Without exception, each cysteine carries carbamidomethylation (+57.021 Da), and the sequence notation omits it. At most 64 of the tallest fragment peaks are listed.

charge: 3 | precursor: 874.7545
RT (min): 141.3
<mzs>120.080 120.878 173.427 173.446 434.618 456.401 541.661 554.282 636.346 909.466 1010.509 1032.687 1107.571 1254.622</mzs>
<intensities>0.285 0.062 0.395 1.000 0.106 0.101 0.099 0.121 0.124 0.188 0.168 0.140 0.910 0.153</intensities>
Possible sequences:
* LGLGM(ox)ENFTNQFFPTLCSNFLR, probability 60%
Neutral mass: 2621.242 Da
Ion assignments:
- y5, 636.346
- y7, 909.466
- y8, 1010.509
- y9, 1107.571
- y9^2, 554.282
- y10, 1254.622
- Imm-F, 120.080

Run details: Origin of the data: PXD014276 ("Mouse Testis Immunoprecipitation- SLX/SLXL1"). This one is from Mus musculus. Sample details: material: testis lysate; treatment: SLX/SLXL1 antibody immunoprecipitation. The peptides come from proteins digested with trypsin. Fragmented using HCD.